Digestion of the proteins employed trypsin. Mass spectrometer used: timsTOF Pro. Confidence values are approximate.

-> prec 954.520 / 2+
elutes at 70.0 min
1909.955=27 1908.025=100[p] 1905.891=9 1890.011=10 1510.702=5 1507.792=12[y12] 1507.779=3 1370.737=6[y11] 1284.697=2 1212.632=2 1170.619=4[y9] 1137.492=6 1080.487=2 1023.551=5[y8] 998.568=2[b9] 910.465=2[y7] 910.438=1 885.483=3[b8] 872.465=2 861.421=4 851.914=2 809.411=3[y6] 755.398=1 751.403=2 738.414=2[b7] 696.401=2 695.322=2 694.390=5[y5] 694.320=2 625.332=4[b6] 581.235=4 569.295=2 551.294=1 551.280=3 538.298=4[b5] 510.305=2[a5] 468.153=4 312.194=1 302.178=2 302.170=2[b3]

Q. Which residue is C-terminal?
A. The residue is arginine (R).

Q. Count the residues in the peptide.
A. 16 amino acid residues.

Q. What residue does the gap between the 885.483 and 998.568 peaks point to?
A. It works out to 113.085, which fits leucine or isoleucine (L/I) (residue mass 113.084).

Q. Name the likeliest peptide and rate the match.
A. STLVHSLFLTDLYKDR
Match confidence: 99%

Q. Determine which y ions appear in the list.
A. y5, y6, y7, y8, y9, y11 and y12.